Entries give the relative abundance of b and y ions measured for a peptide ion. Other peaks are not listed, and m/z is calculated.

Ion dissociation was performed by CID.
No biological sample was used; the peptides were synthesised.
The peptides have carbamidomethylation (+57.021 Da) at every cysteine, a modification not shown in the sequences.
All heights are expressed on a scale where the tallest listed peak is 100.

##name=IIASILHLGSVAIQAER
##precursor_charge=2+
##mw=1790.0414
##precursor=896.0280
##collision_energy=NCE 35
m/e;Int. (%);Annotation
298.213;1;b3
304.162;1;y2
375.199;3;y3
385.245;6;b4
431.281;1;b8²⁺
437.243;1;y8²⁺
498.329;7;b5
503.257;8;y4
503.308;8;b10²⁺
522.296;5;y10²⁺
588.361;1;b12²⁺
590.825;9;y11²⁺
611.413;3;b6
616.341;8;y5
647.367;5;y12²⁺
687.378;19;y6
703.909;4;y13²⁺
708.932;1;b14²⁺
744.451;1;b15²⁺
747.425;6;y14²⁺
748.472;31;b7
782.944;13;y15²⁺
786.447;7;y7
808.972;1;b16²⁺
839.486;4;y16²⁺
861.556;47;b8
873.479;18;y8
918.577;10;b9
930.500;100;y9
1005.609;6;b10
1043.584;53;y10
1104.678;5;b11
1175.715;7;b12
1180.643;66;y11
1288.799;8;b13
1293.727;30;y12
1406.811;3;y13
1416.857;4;b14
1487.894;1;b15
1493.844;1;y14
1564.881;2;y15
1616.937;4;b16

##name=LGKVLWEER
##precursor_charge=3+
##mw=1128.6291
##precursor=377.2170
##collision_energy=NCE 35
m/e;Int. (%);Annotation
150.108;1;b3²⁺
152.584;1;y2²⁺
171.113;7;b2
175.119;9;y1
199.642;7;b4²⁺
217.106;2;y3²⁺
256.184;1;b5²⁺
299.208;7;b3
304.162;49;y2
310.145;27;y4²⁺
366.687;5;y5²⁺
398.276;12;b4
413.745;11;b7²⁺
416.222;4;y6²⁺
433.204;100;y3
478.266;3;b8²⁺
511.360;29;b5
619.283;32;y4
697.440;7;b6
732.367;9;y5
826.482;1;b7
831.436;10;y6

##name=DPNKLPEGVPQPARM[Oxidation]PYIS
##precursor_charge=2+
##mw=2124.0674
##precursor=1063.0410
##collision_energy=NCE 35
m/e;Int. (%);Annotation
327.130;1;b3
382.197;1;y3
455.225;3;b4
475.751;1;b9²⁺
479.250;1;y4
524.277;1;b10²⁺
568.309;6;b5
588.298;1;y10²⁺
588.306;1;b11²⁺
626.285;1;y5
636.833;1;b12²⁺
637.832;1;y11²⁺
665.362;1;b6
666.342;1;y12²⁺
672.351;1;b13²⁺
730.864;1;y13²⁺
750.402;1;b14²⁺
779.390;1;y14²⁺
782.387;1;y6
794.404;1;b7
823.920;1;b15²⁺
835.932;4;y15²⁺
851.426;1;b8
853.424;1;y7
872.446;1;b16²⁺
899.980;6;y16²⁺
950.476;11;y8
950.494;11;b9
953.978;2;b17²⁺
957.001;9;y17²⁺
1005.527;100;y18²⁺
1010.520;12;b18²⁺
1047.547;1;b10
1078.535;1;y9
1175.588;19;y10
1175.605;19;b11
1272.658;1;b12
1274.656;1;y11
1331.678;4;y12
1343.695;1;b13
1460.720;1;y13
1499.797;1;b14
1557.773;24;y14
1646.832;1;b15
1670.857;4;y15
1798.952;1;y16
1906.948;1;b17

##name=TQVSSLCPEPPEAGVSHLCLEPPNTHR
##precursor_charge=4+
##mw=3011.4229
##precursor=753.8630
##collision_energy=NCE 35
m/e;Int. (%);Annotation
230.114;3;b2
241.130;1;y6³⁺
284.144;1;y7³⁺
312.178;1;y2
312.664;1;y5²⁺
329.182;3;b3
361.191;5;y6²⁺
375.182;1;y9³⁺
413.226;1;y3
416.214;1;b4
458.563;1;y11³⁺
487.574;1;y12³⁺
503.246;2;b5
520.596;1;y13³⁺
527.268;1;y4
539.604;1;y14³⁺
562.269;1;y9²⁺
563.283;1;y15³⁺
606.297;1;y16³⁺
616.330;8;b6
618.811;1;y10²⁺
624.321;2;y5
638.648;2;y17³⁺
670.999;100;y18³⁺
687.341;1;y11²⁺
714.013;1;y19³⁺
721.374;10;y6
730.857;3;y12²⁺
746.364;24;y20³⁺
776.361;12;b7
780.391;1;y13²⁺
799.707;42;y21³⁺
808.902;3;y14²⁺
837.402;3;y22³⁺
844.420;2;y15²⁺
850.417;1;y7
895.423;25;y24³⁺
928.446;28;y25³⁺
946.778;1;b26³⁺
957.468;14;y17²⁺
963.501;1;y8
1002.456;16;b9
1005.994;70;y18²⁺
1082.014;1;b20²⁺
1099.509;1;b10
1199.057;1;y21²⁺
1236.615;1;y10
1255.599;1;y22²⁺
1325.604;1;b12
1460.706;1;y12

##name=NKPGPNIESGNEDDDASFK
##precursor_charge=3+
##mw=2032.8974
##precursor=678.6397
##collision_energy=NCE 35
m/e;Int. (%);Annotation
199.113;1;b4²⁺
243.145;7;b2
284.142;1;y5²⁺
294.181;5;y2
340.198;1;b3
361.203;3;b7²⁺
381.213;6;y3
397.219;2;b4
399.169;1;y7²⁺
425.725;3;b8²⁺
452.250;9;y4
463.691;2;y8²⁺
469.241;3;b9²⁺
494.272;2;b5
497.751;4;b10²⁺
520.712;5;y9²⁺
549.223;6;y10²⁺
554.773;7;b11²⁺
567.277;8;y5
592.739;20;y11²⁺
608.315;15;b6
619.294;18;b12²⁺
657.260;13;y12²⁺
682.304;2;y6
713.802;2;y13²⁺
721.399;8;b7
734.321;3;b14²⁺
770.824;2;y14²⁺
791.834;3;b15²⁺
797.331;33;y7
819.350;4;y15²⁺
827.353;5;b16²⁺
847.861;2;y16²⁺
850.442;15;b8
870.869;3;b17²⁺
896.387;100;y17²⁺
926.374;15;y8
937.474;6;b9
944.403;5;b18²⁺
960.435;3;y18²⁺
994.495;4;b10
1040.417;7;y9
1097.438;8;y10
1108.538;1;b11
1184.470;15;y11
1237.581;1;b12
1313.513;2;y12

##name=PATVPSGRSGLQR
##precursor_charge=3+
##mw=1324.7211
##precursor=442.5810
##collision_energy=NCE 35
m/e;Int. (%);Annotation
152.092;1;y2²⁺
169.097;9;b2
175.119;1;y1
208.634;1;y3²⁺
237.145;1;y4²⁺
270.145;4;b3
280.661;1;y5²⁺
303.178;1;y2
358.712;1;y6²⁺
369.213;5;b4
383.714;1;b8²⁺
387.222;1;y7²⁺
416.262;1;y3
427.230;1;b9²⁺
430.738;4;y8²⁺
455.741;1;b10²⁺
466.266;1;b5
473.283;1;y4
479.265;100;y9²⁺
512.283;1;b11²⁺
528.799;10;y10²⁺
553.298;1;b6
560.315;1;y5
576.312;1;b12²⁺
579.323;69;y11²⁺
610.320;1;b7
614.841;41;y12²⁺
716.416;1;y6
766.421;1;b8
773.438;1;y7
853.453;1;b9
910.474;1;b10
957.522;1;y9
1023.558;1;b11

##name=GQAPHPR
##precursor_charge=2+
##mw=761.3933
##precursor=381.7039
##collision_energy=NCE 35
m/e;Int. (%);Annotation
175.119;24;y1
186.087;45;b2
246.122;13;b5²⁺
253.645;23;y4²⁺
257.124;35;b3
272.172;29;y2
289.164;29;y5²⁺
353.193;65;y6²⁺
354.177;34;b4
409.231;5;y3
491.236;21;b5
506.283;100;y4
577.320;52;y5
588.289;5;b6
705.379;4;y6

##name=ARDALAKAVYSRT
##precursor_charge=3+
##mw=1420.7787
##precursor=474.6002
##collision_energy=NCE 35
m/e;Int. (%);Annotation
172.090;1;b3²⁺
182.103;1;y3²⁺
228.146;2;b2
263.635;2;y4²⁺
264.150;1;b5²⁺
276.167;2;y2
313.169;1;y5²⁺
343.172;9;b3
348.687;2;y6²⁺
363.199;23;y3
363.716;23;b7²⁺
399.235;68;b8²⁺
412.735;18;y7²⁺
414.210;6;b4
448.253;2;y8²⁺
448.769;24;b9²⁺
504.795;1;y9²⁺
526.262;100;y4
527.294;49;b5
530.301;3;b10²⁺
540.314;9;y10²⁺
573.817;1;b11²⁺
597.828;4;y11²⁺
598.331;91;b6
625.330;77;y5
651.867;2;b12²⁺
696.367;78;y6
726.426;39;b7
797.463;2;b8
824.462;2;y7
895.500;1;y8
896.531;1;b9

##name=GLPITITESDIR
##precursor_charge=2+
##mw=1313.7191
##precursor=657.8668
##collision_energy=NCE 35
m/e;Int. (%);Annotation
268.166;1;b3
288.203;5;y2
381.250;2;b4
403.230;2;y3
417.222;1;y7²⁺
467.746;1;y8²⁺
482.297;4;b5
490.262;5;y4
572.814;100;y10²⁺
595.381;6;b6
619.305;5;y5
629.356;2;y11²⁺
696.429;3;b7
720.352;15;y6
825.472;3;b8
833.436;6;y7
912.504;2;b9
934.484;11;y8
1027.531;3;b10
1047.568;1;y9
1140.615;1;b11
1144.621;3;y10

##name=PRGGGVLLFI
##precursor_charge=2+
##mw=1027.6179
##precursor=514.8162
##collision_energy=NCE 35
m/e;Int. (%);Annotation
213.116;1;b5²⁺
254.161;1;b2
279.170;49;y2
311.183;1;b3
319.193;3;b7²⁺
368.204;1;b4
375.735;36;b8²⁺
392.254;14;y3
425.226;1;b5
449.269;95;b9²⁺
505.338;7;y4
524.294;6;b6
604.407;1;y5
637.378;28;b7
661.428;1;y6
718.450;1;y7
750.462;100;b8
775.471;1;y8
897.531;11;b9
931.572;1;y9